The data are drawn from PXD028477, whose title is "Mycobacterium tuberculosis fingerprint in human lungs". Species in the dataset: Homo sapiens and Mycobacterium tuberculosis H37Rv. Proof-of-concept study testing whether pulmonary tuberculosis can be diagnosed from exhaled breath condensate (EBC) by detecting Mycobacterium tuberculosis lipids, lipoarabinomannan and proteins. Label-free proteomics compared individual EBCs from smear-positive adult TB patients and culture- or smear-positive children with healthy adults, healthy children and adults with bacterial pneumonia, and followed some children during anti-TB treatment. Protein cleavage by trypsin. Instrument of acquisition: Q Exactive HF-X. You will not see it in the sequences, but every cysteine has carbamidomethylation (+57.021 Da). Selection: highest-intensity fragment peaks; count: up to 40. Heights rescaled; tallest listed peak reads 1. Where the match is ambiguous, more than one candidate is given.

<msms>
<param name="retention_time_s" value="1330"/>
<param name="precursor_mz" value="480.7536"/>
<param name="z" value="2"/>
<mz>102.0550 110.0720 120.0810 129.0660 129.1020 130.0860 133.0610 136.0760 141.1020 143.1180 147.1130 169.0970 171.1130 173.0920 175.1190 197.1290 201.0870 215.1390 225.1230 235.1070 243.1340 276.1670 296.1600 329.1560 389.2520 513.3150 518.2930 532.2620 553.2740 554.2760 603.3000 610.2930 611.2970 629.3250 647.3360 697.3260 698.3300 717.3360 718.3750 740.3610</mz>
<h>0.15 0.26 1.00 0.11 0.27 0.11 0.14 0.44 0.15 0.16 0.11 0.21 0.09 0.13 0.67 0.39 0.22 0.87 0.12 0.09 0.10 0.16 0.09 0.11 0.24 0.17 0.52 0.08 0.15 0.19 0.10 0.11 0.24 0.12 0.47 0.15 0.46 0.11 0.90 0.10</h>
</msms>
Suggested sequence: EIAEEITR
How sure: 99%
Alternatives: -
PTMs: none
Elemental formula: C40H69N11O16
Bond coverage: 6 of 7
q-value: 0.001
Order taken from the database: E1-I2
Identified fragments:
* 175.1190 = y1 +R
* 276.1670 = y2 +T
* 389.2520 = y3 +I
* 518.2930 = y4 +E
* 647.3360 = y5 +E
* 718.3750 = y6 +A
* 243.1340 = b2 +EI
* 629.3250 = y5-H2O
* 225.1230 = b2-H2O
* 296.1600 = b3-H2O
* 102.0550 = a1
* 215.1390 = a2
* 173.0920 = int. AE-CO
* 201.0870 = int. AE